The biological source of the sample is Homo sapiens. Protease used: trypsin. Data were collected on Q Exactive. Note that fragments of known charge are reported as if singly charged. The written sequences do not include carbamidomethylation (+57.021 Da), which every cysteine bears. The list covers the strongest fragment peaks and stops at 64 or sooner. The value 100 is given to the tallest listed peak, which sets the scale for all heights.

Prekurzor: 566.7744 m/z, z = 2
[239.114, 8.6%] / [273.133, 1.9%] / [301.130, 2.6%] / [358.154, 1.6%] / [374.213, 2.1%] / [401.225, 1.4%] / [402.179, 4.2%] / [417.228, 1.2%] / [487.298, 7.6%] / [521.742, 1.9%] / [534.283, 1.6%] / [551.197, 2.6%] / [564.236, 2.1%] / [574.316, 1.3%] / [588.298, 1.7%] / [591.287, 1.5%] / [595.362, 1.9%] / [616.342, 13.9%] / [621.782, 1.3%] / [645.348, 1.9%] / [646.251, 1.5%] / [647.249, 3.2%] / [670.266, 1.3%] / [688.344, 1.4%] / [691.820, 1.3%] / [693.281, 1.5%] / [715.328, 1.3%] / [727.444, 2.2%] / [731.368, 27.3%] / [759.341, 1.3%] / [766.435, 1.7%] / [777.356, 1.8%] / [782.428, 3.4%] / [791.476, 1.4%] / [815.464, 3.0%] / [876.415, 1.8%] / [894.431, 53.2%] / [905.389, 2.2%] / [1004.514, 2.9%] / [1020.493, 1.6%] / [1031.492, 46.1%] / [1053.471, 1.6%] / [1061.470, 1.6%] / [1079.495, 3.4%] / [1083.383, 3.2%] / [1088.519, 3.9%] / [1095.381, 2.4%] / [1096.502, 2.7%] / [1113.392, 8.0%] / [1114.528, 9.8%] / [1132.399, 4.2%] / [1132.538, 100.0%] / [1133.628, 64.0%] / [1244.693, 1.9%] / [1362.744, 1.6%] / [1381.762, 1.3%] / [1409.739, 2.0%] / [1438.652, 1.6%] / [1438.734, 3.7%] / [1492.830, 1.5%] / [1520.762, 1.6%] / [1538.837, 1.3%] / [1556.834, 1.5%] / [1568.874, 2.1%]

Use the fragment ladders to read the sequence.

For the precursor at m/z 566.7744 in charge state 2+, the neutral mass is 1131.534 Da.

y series, C-terminal end first, starting from the mass of water plus a proton (19.018):
y? 374.213: +355.195 = unidentified residues
y? 487.298: +113.085 = L/I
y? 616.342: +129.044 = E
y? 731.368: +115.026 = D
y? 894.431: +163.063 = Y
y? 1031.492: +137.061 = H
Last y -> MH+ (whole peptide): 101.05 = T

b ions read from the N-terminal end; the starting point is a proton (1.007):
b2 239.114: +238.107 = a gap that could be H + T
b3 402.179: +163.065 = Y
b5 646.251: +244.072 = a gap that could be D + E, or M(+15.99) + P

So far the sequence reads THYDEL[355.195 Da], with masses in place of the unread parts. I and L are not distinguished.

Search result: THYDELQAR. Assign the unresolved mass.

355.195 = QAR (calculated 355.197)
Its calculated mass is 1131.531 Da, and the precursor gives 1131.534.

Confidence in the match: secure, 99%
Identified fragments:
mz,ion
239.114,b2
374.213,y3
402.179,b3
487.298,y4
616.342,y5
646.251,b5
731.368,y6
876.415,y7-H2O
894.431,y7
1031.492,y8
1132.538,p